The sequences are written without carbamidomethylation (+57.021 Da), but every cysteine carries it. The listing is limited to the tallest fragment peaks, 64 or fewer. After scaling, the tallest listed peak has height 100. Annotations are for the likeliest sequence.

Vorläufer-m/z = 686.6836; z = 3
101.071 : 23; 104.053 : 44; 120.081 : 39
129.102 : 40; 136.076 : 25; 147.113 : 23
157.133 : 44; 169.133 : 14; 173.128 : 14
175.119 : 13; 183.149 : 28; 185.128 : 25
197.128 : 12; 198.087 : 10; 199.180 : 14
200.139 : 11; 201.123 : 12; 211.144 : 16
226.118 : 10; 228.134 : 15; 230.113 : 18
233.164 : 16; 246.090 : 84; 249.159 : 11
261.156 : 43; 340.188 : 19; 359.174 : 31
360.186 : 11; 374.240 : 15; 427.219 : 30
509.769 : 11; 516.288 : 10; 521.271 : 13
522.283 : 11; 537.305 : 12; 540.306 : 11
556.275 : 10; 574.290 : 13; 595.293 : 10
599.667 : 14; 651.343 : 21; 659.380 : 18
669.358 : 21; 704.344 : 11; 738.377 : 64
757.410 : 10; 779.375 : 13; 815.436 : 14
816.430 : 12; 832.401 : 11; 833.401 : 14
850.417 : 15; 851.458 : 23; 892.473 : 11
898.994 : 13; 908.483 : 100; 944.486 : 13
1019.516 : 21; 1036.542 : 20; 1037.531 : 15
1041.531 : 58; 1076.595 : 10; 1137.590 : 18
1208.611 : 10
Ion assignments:
- y1 +K, 147.11
- y2 +N, 261.16
- y3 +L, 374.24
- y4 +Y, 537.31
- y5 +N, 651.34
- y6 +S, 738.38
- y7 +L, 851.46
- y8 +G, 908.48
- y9 +Q, 1036.54
- y10 +T, 1137.59
- b2 +MN, 246.09
- b3 +I, 359.17
- b7, 779.38
- b8 +A, 850.42
- y1-H2O, 129.10
- y9-NH3, 1019.52
- y9-H2O++, 509.77
- b6-H2O, 704.34
- b8-H2O, 832.40
- internal TV-CO, 173.13
- internal NI-CO, 200.14
- internal TV, 201.12
- internal NI, 228.13
- internal TQ, 230.11
- immonium Q, 101.07
- immonium M, 104.05
- immonium Y, 136.08
Ranked matches:
1. MNIYTVGAATQGLSNYLNK, 99%
Formula: C90H144N24O29S; Order not shown by the fragments: M1-N2, Y4-G7

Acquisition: The study asks how gut Bacteroides and Parabacteroides hosts adapt to persistent phage infection (crAss-like and other phages), allowing phage and host to coexist. Four phage-host pairs were serially co-cultured with phage, or without phage as controls, for 5 days in FAB medium, with 4 biological replicates each. Cell pellets and culture supernatants were collected at mid-log phase on day 5 for proteomics. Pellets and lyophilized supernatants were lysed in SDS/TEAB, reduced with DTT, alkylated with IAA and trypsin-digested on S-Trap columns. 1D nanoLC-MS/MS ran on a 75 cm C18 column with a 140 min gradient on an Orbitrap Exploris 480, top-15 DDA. The proteins were cleaved with trypsin. Instrument: Orbitrap Exploris 480, HCD.